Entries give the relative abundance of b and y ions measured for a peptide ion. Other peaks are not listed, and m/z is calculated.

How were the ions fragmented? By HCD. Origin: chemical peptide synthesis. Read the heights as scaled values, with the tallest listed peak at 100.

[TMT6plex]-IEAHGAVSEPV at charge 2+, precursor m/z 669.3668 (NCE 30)
#1 pico 118.086 intens. 4 <y1>
#2 pico 215.139 intens. 100 <y2>
#3 pico 343.254 intens. 1 <b1>
#4 pico 344.182 intens. 2 <y3>
#5 pico 369.211 intens. 31 <b5^2>
#6 pico 404.729 intens. 79 <b6^2>
#7 pico 454.264 intens. 52 <b7^2>
#8 pico 472.297 intens. 6 <b2>
#9 pico 497.780 intens. 22 <b8^2>
#10 pico 543.334 intens. 7 <b3>
#11 pico 562.301 intens. 43 <b9^2>
#12 pico 610.827 intens. 8 <b10^2>
#13 pico 680.393 intens. 12 <b4>
#14 pico 737.414 intens. 6 <b5>
#15 pico 808.451 intens. 13 <b6>
#16 pico 907.520 intens. 16 <b7>
#17 pico 994.552 intens. 6 <b8>
#18 pico 1123.594 intens. 29 <b9>

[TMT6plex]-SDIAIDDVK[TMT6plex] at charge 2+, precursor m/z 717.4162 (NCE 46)
#1 pico 317.202 intens. 12 <b1>
#2 pico 376.276 intens. 17 <y1>
#3 pico 432.229 intens. 100 <b2>
#4 pico 475.344 intens. 15 <y2>
#5 pico 545.313 intens. 23 <b3>
#6 pico 590.371 intens. 5 <y3>
#7 pico 616.350 intens. 20 <b4>
#8 pico 705.398 intens. 2 <y4>
#9 pico 729.434 intens. 2 <b5>
#10 pico 818.482 intens. 2 <y5>
#11 pico 844.461 intens. 4 <b6>
#12 pico 959.488 intens. 6 <b7>

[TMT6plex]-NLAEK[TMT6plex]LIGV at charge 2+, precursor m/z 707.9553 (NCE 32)
#1 pico 344.213 intens. 12 <b1>
#2 pico 457.297 intens. 9 <b2>
#3 pico 507.821 intens. 17 <b5^2>
#4 pico 528.334 intens. 6 <b3>
#5 pico 564.363 intens. 55 <b6^2>
#6 pico 620.905 intens. 100 <b7^2>
#7 pico 649.416 intens. 23 <b8^2>
#8 pico 657.377 intens. 9 <b4>
#9 pico 758.534 intens. 6 <y5>
#10 pico 887.576 intens. 4 <y6>
#11 pico 958.613 intens. 8 <y7>
#12 pico 1071.698 intens. 5 <y8>

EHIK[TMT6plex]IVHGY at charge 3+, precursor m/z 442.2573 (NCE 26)
#1 pico 182.081 intens. 28 <y1>
#2 pico 239.103 intens. 28 <y2>
#3 pico 267.109 intens. 50 <b2>
#4 pico 369.229 intens. 17 <b4^2>
#5 pico 376.162 intens. 44 <y3>
#6 pico 380.193 intens. 11 <b3>
#7 pico 425.771 intens. 28 <b5^2>
#8 pico 473.290 intens. 79 <y6^2>
#9 pico 475.230 intens. 18 <y4>
#10 pico 475.305 intens. 25 <b6^2>
#11 pico 529.832 intens. 100 <y7^2>
#12 pico 543.835 intens. 9 <b7^2>
#13 pico 572.345 intens. 14 <b8^2>
#14 pico 588.314 intens. 23 <y5>
#15 pico 598.361 intens. 6 <y8^2>
#16 pico 949.603 intens. 8 <b6>

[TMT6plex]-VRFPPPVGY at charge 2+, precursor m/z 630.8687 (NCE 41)
#1 pico 182.081 intens. 8 <y1>
#2 pico 239.103 intens. 4 <y2>
#3 pico 329.239 intens. 4 <b1>
#4 pico 365.234 intens. 33 <b4^2>
#5 pico 413.760 intens. 100 <b5^2>
#6 pico 435.224 intens. 4 <y4>
#7 pico 462.287 intens. 48 <b6^2>
#8 pico 485.340 intens. 10 <b2>
#9 pico 511.821 intens. 4 <b7^2>
#10 pico 532.277 intens. 16 <y5>
#11 pico 540.332 intens. 2 <b8^2>
#12 pico 629.329 intens. 8 <y6>
#13 pico 632.408 intens. 4 <b3>
#14 pico 729.461 intens. 1 <b4>
#15 pico 923.566 intens. 1 <b6>
#16 pico 932.499 intens. 1 <y8>

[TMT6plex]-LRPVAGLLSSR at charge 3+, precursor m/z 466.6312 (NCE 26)
#1 pico 175.119 intens. 23 <y1>
#2 pico 250.181 intens. 26 <b2^2>
#3 pico 262.151 intens. 3 <y2>
#4 pico 343.254 intens. 3 <b1>
#5 pico 348.242 intens. 4 <b4^2>
#6 pico 349.183 intens. 15 <y3>
#7 pico 352.208 intens. 3 <y7^2>
#8 pico 383.760 intens. 3 <b5^2>
#9 pico 412.271 intens. 4 <b6^2>
#10 pico 450.269 intens. 9 <y9^2>
#11 pico 462.267 intens. 22 <y4>
#12 pico 468.813 intens. 20 <b7^2>
#13 pico 499.355 intens. 8 <b2>
#14 pico 525.355 intens. 41 <b8^2>
#15 pico 568.871 intens. 34 <b9^2>
#16 pico 575.351 intens. 5 <y5>
#17 pico 612.387 intens. 100 <b10^2>
#18 pico 632.373 intens. 29 <y6>
#19 pico 703.410 intens. 28 <y7>
#20 pico 899.531 intens. 14 <y9>
#21 pico 936.619 intens. 4 <b7>

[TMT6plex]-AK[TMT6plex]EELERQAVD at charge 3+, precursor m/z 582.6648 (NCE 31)
#1 pico 233.113 intens. 16 <y2>
#2 pico 301.207 intens. 12 <b1>
#3 pico 329.736 intens. 19 <b2^2>
#4 pico 394.258 intens. 56 <b3^2>
#5 pico 458.779 intens. 75 <b4^2>
#6 pico 515.321 intens. 28 <b5^2>
#7 pico 579.842 intens. 100 <b6^2>
#8 pico 657.893 intens. 47 <b7^2>
#9 pico 723.393 intens. 22 <y10^2>
#10 pico 757.441 intens. 28 <b9^2>
#11 pico 806.975 intens. 19 <b10^2>
#12 pico 830.437 intens. 19 <y7>

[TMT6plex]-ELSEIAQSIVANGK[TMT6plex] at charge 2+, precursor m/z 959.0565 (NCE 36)
#1 pico 359.213 intens. 67 <b1>
#2 pico 376.276 intens. 74 <y1>
#3 pico 433.297 intens. 62 <y2>
#4 pico 472.297 intens. 38 <b2>
#5 pico 547.340 intens. 44 <y3>
#6 pico 559.329 intens. 15 <b3>
#7 pico 618.377 intens. 70 <y4>
#8 pico 688.371 intens. 100 <b4>
#9 pico 717.446 intens. 53 <y5>
#10 pico 801.456 intens. 53 <b5>
#11 pico 830.530 intens. 23 <y6>
#12 pico 872.493 intens. 57 <b6>
#13 pico 917.562 intens. 47 <y7>
#14 pico 1000.551 intens. 48 <b7>
#15 pico 1045.620 intens. 35 <y8>
#16 pico 1087.583 intens. 30 <b8>
#17 pico 1116.657 intens. 41 <y9>
#18 pico 1200.667 intens. 11 <b9>
#19 pico 1229.741 intens. 12 <y10>
#20 pico 1299.736 intens. 27 <b10>
#21 pico 1370.773 intens. 9 <b11>
#22 pico 1445.816 intens. 10 <y12>